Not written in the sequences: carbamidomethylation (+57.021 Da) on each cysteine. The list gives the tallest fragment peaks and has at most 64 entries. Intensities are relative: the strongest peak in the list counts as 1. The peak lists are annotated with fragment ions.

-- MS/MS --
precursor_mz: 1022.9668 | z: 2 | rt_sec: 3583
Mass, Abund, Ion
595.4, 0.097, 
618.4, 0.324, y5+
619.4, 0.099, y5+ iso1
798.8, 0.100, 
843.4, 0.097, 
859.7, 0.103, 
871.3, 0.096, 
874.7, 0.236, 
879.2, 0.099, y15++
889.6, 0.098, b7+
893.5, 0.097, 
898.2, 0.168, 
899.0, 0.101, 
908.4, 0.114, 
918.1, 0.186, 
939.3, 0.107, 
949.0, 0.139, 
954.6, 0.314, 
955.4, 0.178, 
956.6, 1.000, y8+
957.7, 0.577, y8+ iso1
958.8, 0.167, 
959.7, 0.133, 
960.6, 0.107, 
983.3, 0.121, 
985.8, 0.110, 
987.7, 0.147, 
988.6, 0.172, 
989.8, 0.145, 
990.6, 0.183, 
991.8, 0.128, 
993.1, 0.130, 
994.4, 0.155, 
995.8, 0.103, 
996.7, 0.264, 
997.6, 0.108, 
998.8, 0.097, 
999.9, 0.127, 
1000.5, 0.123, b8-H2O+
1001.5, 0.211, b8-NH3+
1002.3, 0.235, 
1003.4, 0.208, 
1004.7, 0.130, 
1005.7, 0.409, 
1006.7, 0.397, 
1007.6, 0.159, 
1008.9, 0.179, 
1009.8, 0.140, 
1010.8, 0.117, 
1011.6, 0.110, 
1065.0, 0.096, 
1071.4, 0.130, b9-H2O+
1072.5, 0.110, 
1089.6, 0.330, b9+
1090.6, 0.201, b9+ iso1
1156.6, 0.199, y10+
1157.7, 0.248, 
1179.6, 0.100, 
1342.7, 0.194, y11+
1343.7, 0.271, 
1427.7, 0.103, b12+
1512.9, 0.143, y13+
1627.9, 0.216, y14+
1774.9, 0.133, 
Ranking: {"CQEN[Deamidated]GLWEAPQISCVPR": "fairly high"}
Bond coverage: 7 of 16 | Protein: Brevican core protein (Bcan, Q61361) | Residues: 834-850 | Precursor neutral mass: 2043.919 Da | Order not shown by the fragments: C1-Q2, G5-L6, E8-A9, P10-I12, S13-R17

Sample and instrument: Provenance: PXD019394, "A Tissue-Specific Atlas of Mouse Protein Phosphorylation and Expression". The material is from Mus musculus. Sample details: run type: fraction series; material: brain; extract: whole proteome, in-gel tryptic digest; fraction: 2. The enzyme used for digestion was trypsin. Instrument: LTQ Orbitrap; fragmentation: CID. MS2 resolution: low (0.5 m/z tolerance).